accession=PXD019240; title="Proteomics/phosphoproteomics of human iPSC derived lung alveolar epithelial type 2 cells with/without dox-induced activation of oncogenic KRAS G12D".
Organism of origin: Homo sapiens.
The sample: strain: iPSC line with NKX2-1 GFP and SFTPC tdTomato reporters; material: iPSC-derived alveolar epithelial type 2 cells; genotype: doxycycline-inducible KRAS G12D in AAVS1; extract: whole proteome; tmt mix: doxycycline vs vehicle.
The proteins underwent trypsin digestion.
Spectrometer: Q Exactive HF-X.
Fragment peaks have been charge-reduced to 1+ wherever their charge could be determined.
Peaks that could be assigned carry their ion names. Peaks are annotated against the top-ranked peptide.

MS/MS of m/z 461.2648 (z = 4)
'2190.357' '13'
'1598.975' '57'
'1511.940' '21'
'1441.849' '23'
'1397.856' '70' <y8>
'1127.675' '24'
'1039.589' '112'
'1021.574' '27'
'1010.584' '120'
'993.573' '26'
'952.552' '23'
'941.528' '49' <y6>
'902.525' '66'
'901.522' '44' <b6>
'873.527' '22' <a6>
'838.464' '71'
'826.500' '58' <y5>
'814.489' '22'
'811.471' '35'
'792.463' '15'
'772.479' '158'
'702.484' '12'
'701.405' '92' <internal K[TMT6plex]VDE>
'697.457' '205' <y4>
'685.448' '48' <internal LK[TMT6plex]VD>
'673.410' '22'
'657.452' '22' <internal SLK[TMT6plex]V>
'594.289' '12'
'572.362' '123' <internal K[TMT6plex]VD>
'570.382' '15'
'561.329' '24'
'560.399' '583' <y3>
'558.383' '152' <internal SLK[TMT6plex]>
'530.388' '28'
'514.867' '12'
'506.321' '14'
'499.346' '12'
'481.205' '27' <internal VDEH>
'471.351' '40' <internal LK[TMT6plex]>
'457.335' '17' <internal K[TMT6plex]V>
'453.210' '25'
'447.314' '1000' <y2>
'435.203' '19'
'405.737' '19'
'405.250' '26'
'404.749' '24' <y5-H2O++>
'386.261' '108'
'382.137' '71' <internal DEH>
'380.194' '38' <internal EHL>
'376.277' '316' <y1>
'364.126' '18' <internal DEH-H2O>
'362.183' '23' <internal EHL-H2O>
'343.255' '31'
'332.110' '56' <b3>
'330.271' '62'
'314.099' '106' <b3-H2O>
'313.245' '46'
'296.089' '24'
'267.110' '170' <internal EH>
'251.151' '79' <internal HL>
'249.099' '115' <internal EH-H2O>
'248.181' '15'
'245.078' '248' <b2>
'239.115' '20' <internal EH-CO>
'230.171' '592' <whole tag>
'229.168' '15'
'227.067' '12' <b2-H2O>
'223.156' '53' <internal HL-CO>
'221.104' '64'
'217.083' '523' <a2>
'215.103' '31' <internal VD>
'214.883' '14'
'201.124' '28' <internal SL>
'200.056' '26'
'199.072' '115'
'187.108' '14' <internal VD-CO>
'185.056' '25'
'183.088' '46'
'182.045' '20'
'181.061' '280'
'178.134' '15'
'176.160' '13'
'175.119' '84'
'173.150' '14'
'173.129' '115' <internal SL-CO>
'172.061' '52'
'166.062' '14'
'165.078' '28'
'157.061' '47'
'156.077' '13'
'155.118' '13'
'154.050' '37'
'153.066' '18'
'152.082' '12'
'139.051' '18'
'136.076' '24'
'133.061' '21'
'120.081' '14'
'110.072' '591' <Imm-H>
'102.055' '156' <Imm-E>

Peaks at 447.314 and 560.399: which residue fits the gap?
It works out to 113.085, which fits leucine or isoleucine (L/I) (residue mass 113.084).

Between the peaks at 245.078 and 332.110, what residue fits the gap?
The interval measures 87.032 and matches serine (S), residue mass 87.032.

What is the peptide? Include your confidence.
DESLK[TMT6plex]VDEHLAK[TMT6plex] (prob. 99%)

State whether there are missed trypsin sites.
Missed sites: 1, after K5.

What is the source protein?
Annexin A3 (ANXA3, P12429), residues 165 to 176.

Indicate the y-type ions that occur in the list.
y1, y2, y3, y4, y5, y6 and y8.

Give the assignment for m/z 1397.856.
Peak m/z 1397.856 -> y8: the last 8 residues (KVDEHLAK), charge 1+.